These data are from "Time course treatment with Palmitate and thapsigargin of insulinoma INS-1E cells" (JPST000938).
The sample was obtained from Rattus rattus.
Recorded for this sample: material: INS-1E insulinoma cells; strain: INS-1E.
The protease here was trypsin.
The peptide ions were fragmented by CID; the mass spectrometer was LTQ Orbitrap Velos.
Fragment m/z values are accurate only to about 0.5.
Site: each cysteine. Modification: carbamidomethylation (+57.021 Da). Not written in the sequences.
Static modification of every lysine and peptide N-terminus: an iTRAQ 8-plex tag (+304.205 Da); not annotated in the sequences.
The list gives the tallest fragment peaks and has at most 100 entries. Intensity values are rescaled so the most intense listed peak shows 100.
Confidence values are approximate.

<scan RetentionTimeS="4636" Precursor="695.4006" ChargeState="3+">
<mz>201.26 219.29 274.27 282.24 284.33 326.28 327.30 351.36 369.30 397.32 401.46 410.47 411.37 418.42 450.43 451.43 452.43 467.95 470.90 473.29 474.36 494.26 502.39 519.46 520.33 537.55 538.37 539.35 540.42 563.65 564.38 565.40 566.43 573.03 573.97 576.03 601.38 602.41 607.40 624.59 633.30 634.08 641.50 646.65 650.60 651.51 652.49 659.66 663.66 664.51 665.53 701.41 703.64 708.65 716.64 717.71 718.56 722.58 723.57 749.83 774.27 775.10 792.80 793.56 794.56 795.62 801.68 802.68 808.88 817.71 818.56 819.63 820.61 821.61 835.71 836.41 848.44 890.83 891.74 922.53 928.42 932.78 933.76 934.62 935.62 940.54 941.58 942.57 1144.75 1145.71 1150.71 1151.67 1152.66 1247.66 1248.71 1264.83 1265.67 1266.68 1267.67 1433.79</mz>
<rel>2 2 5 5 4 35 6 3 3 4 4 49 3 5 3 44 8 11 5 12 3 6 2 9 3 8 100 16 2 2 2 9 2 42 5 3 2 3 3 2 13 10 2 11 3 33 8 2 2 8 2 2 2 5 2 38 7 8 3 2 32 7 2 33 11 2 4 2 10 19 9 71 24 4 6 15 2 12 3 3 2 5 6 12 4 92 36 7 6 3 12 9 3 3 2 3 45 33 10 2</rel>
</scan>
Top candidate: LM[Oxidation]VEFPLDPALSK [99%]
Modified residues: oxidation on M2 | Molecular formula: C82[13C]14H158N20[15N]2O26S | Calculated monoisotopic mass: 2083.1849 Da | Precursor error: -2.4 ppm | Matched intensity: 78% | Bonds covered: 12 of 12 | Precursor neutral mass: 2083.180 Da
Fragment annotation: y1 +K 451.43 | y2 +S 538.37 | y3 +L 651.51 | y3^2 326.28 | y4 +A 722.58 | y5 +P 819.63 | y5^2 410.47 | y6 +D 934.62 | y6^2 467.95 | y8 +PL 1144.75 | y8^2 573.03 | y9^2 +F 646.65 | b1 +L 418.42 | b2 +M[Oxidation] 565.40 | b3 +V 664.51 | b4 +E 793.56 | b5 +F 940.54 | b6^2 +P 519.46 | b7 +L 1150.71 | b7^2 576.03 | b8 +D 1265.67 | b8^2 633.30 | b10 +PA 1433.79 | b10^2 717.71 | b11^2 +L 774.27 | b12^2 +S 817.71 | b5-H2O 922.53 | y1 13C 452.43 | y2 13C 539.35 | b2 13C 566.43 | y3 13C 652.49 | b3 13C 665.53 | y4 13C 723.57 | b4 13C 794.56 | y5 13C 820.61 | y6 13C 935.62 | b5 13C 941.58 | y8 13C 1145.71 | b7 13C 1151.67 | b8 13C 1266.68